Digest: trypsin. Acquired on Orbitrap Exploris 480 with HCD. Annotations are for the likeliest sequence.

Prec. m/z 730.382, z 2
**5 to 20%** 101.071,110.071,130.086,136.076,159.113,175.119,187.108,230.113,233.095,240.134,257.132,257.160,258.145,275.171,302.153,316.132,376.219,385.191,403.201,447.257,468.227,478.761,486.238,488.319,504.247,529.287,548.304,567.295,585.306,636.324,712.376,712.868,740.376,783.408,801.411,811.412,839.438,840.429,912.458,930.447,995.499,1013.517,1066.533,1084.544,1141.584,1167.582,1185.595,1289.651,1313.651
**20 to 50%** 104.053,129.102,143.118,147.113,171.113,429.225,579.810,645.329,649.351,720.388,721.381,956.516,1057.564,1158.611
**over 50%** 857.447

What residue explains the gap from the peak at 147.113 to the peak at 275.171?
The distance between the peaks is 128.058, which fits the residue mass of glutamine (Q), 128.059.

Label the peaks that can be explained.
101.071 → Imm-Q
104.053 → Imm-M
110.071 → Imm-H
129.102 → y1-18
130.086 → y1-17
143.118 → a2
147.113 → y1
171.113 → b2
230.113 → TQ internal
233.095 → MT internal
257.160 → y2-18
258.145 → y2-17
275.171 → y2
302.153 → b3
376.219 → y3
385.191 → b4-18
403.201 → b4
429.225 → y8^2
447.257 → y4
478.761 → y9^2
486.238 → b5-18
504.247 → b5
529.287 → y10^2
548.304 → y5
579.810 → y11^2
585.306 → b6-18
636.324 → y12-18^2
645.329 → y12^2
649.351 → y6
712.376 → a7
720.388 → y7
721.381 → precursor-18^2
740.376 → b7
811.412 → b8
839.438 → y8-18
857.447 → y8
912.458 → b9
956.516 → y9
995.499 → b10-18
1013.517 → b10
1057.564 → y10
1066.533 → b11-18
1084.544 → b11
1141.584 → y11-17
1158.611 → y11
1167.582 → b12-18
1185.595 → b12
1289.651 → y12
1313.651 → b13

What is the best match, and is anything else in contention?
GLMTTVHATTATQK (almost certain)

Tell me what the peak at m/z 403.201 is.
The peak at m/z 403.201 is assigned to b4, which represents the first 4 residues (GLMT), charge 1+.